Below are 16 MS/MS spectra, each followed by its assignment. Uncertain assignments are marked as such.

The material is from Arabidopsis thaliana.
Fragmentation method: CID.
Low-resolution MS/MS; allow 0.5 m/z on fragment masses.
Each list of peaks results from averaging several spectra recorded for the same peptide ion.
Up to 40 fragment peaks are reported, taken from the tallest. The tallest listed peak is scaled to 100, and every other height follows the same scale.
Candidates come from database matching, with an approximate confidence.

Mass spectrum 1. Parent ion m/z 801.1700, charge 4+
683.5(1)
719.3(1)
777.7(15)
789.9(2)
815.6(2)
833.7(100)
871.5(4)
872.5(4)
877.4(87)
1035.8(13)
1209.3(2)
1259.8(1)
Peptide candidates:
- (itraq8)-VVEVSTDPSAPSRPVDELFSVIPEDGR (confidence 0.60)
Matched peaks: {"b17++": 1035.8, "y14-H2O++ or b19+++": 777.7}

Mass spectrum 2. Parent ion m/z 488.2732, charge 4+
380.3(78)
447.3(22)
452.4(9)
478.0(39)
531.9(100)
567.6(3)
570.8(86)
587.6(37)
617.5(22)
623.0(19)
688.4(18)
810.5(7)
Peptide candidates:
- (itraq8)-AAVAAAEN(deam)GLAPTHPVR (confidence 0.90)
Calculated mass: 1949.0637 Da; Explained intensity: 67%
Matched peaks: {"y10++": 531.9, "b2": 447.3, "b4": 617.5, "b6++": 380.3, "b10++": 587.6, "b11++ or y12-H2O++": 623.0, "b5 or y6-H2O": 688.4}

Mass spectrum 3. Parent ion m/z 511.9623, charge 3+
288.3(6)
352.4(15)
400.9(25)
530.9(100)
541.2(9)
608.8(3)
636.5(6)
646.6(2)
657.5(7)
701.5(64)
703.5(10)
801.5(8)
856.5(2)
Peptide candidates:
- (itraq8)-AQMVVQVEAVR (confidence 0.60)
Matched peaks: {"y6": 701.5, "y7++": 400.9, "b7++": 530.9}

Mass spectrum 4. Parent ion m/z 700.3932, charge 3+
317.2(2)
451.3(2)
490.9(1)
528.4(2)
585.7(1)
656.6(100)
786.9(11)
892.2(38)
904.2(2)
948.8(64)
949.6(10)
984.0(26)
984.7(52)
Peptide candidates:
- (itraq8)-VLAIDIDEERNPILAN (confidence 0.90)
Calculated mass: 2098.1577 Da; Explained intensity: 45%
Matched peaks: {"y3": 317.2, "b11++": 786.9, "b13++": 892.2, "b14++": 948.8, "b15++": 984.0}

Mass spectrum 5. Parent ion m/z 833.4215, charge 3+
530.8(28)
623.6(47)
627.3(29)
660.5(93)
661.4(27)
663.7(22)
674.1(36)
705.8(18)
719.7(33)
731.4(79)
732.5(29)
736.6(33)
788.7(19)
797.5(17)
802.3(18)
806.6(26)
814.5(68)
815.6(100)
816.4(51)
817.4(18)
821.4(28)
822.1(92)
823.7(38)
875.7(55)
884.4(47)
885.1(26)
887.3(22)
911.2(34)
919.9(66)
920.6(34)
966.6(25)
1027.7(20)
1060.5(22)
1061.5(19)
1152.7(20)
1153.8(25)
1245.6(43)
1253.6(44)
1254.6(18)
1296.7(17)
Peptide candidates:
- (itraq8)-DMSTVQN(deam)ATPFNGVAPSTTVR (confidence 0.70)
- (itraq8)-DMSTVQ(deam)NATPFNGVAPSTTVR (confidence 0.15)
Matched peaks for the leading candidate: {"y6": 660.5, "y7": 731.4, "y9": 887.3, "y12": 1245.6, "y12++": 623.6, "y13++": 674.1, "b6": 966.6, "b8": 1152.7, "b9": 1253.6, "b9++": 627.3, "b12++": 806.6, "b14++": 884.4, "b15++": 919.9, "b12-H2O++": 797.5, "b14-H2O++": 875.7, "b15-H2O++": 911.2, "b20-H2O++": 1153.8, "y6 13C": 661.4, "y7 13C": 732.5, "b9 13C": 1254.6}

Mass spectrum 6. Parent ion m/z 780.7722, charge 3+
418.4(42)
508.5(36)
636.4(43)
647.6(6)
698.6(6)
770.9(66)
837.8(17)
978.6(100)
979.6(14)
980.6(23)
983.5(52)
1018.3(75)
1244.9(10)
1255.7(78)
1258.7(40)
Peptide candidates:
- (itraq8)-ADLLDINGQIFAEQGK(itraq8) (confidence 0.90)
Calculated mass: 2339.2946 Da; Explained intensity: 24%
Matched peaks: {"y2": 508.5, "y3": 636.4, "y6": 983.5, "y10++": 698.6, "b9": 1244.9}

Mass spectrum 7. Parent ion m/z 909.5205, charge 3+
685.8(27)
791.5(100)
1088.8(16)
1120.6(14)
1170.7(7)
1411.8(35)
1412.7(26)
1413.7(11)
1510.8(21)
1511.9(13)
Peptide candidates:
- (itraq8)-TLLVLSGVTSISMLESPENK(itraq8) (confidence 0.60)
Matched peaks: {"y4": 791.5, "y7": 1120.6, "b9-H2O": 1170.7, "b11-H2O++": 685.8}

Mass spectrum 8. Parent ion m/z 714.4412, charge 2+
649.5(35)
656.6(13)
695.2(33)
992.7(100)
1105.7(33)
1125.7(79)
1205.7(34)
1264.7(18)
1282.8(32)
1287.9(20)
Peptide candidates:
- (itraq8)-MLVELSK(itraq8) (confidence 0.60)
Matched peaks: {"y6": 992.7}

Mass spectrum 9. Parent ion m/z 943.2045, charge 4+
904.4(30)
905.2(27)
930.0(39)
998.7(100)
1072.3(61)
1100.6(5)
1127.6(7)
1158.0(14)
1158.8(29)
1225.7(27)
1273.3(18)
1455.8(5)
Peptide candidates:
- (itraq8)-YGDPLIYVTEN(deam)GFSTSGGPIPFTEAFHDYNR (confidence 0.55)
Matched peaks: {"y16++": 904.4, "y18++": 998.7, "y19++": 1072.3, "y20++": 1100.6, "y21++": 1158.0, "y23++": 1273.3, "b8": 1225.7, "b10": 1455.8}

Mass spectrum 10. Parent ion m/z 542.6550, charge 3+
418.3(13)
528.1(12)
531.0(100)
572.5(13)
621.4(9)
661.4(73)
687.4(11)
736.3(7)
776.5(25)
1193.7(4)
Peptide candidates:
- (itraq8)-LNGMLLNDK(itraq8) (confidence 0.60)
Matched peaks: {"b1": 418.3, "b7++": 531.0, "y4-NH3": 776.5, "b3-NH3": 572.5}

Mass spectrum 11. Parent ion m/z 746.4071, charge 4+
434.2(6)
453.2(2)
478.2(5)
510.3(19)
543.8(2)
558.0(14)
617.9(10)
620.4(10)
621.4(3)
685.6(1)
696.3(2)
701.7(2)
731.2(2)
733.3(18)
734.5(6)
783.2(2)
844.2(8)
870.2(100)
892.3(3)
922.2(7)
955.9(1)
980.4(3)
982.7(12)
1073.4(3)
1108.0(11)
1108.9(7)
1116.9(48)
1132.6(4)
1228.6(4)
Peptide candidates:
- (itraq8)-EVSMPNGLLPLK(itraq8)DIEEVGYDR (confidence 0.90)
Calculated mass: 2981.5993 Da; Explained intensity: 47%
Matched peaks: {"y3": 453.2, "y4": 510.3, "y8": 980.4, "y13+++": 617.9, "y14++": 982.7, "y17++": 1116.9, "b1": 434.2, "b3": 620.4, "b8": 1132.6, "b4-H2O": 733.3, "y17-NH3++ or y17-H2O++": 1108.0, "b3 13C": 621.4}

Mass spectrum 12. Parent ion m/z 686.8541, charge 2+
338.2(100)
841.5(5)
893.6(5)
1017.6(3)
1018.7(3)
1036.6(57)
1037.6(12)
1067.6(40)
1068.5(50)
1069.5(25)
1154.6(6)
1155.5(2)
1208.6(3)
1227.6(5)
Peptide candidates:
- (itraq8)-GIQTSEDYR (confidence 0.60)
Matched peaks: {"y2": 338.2, "b7-H2O": 1017.6, "b7-NH3": 1018.7}

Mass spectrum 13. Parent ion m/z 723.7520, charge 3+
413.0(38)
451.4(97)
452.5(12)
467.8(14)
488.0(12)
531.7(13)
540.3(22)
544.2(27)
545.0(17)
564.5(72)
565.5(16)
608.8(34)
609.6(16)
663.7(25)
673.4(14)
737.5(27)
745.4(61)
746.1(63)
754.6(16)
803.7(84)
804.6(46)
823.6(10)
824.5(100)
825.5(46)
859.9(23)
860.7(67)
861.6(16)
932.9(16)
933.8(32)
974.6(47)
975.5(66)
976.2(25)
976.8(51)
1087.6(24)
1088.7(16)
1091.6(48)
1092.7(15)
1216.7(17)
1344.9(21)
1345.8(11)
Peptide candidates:
- (itraq8)-LGEWALLEQ(deam)PYIK(itraq8) (confidence 0.99)
Calculated mass: 2168.2343 Da; Explained intensity: 49%
Matched peaks: {"y1": 451.4, "y2": 564.5, "y4": 824.5, "y4++": 413.0, "b6": 974.6, "b6++": 488.0, "b7": 1087.6, "b7++": 544.2, "b8": 1216.7, "b8++": 608.8, "b9++": 673.4, "b11++": 803.7, "b12++": 859.9, "y1 13C": 452.5, "y2 13C": 565.5, "y4 13C": 825.5, "b7 13C": 1088.7}

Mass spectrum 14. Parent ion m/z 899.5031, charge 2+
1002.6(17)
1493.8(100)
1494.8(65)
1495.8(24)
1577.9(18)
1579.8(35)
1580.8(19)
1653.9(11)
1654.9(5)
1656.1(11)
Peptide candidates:
- (itraq8)-GGVLEQIC(cam)EGK(itraq8) (confidence 0.60)
Matched peaks: no assignments

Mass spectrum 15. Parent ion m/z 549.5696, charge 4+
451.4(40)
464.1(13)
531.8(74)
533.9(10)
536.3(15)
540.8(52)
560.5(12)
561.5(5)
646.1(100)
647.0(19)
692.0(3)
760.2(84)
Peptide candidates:
- (itraq8)-VSSVEVDLPAMLAQK(itraq8) (confidence 0.90)
Calculated mass: 2194.2493 Da; Explained intensity: 73%
Matched peaks: {"y1": 451.4, "y7++": 531.8, "y9++": 646.1, "y11++": 760.2, "b3-H2O": 560.5}

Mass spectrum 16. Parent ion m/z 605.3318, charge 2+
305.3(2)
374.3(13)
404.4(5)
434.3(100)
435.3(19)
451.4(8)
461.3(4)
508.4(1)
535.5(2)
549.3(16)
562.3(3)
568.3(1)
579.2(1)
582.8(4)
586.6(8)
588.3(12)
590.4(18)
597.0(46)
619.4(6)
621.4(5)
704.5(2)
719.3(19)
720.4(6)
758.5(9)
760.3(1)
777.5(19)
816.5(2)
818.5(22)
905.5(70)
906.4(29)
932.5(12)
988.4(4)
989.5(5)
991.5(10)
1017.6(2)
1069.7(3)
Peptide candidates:
- (itraq8)-SVVAN(deam)GMAR (confidence 0.98)
Calculated mass: 1208.6490 Da; Explained intensity: 44%
Matched peaks: {"y4": 434.3, "y5": 549.3, "y7": 719.3, "y8": 818.5, "b3": 590.4, "b5-H2O": 758.5, "b6-NH3": 816.5, "b8-H2O": 1017.6, "a3": 562.3, "y4 13C": 435.3, "y7 13C": 720.4}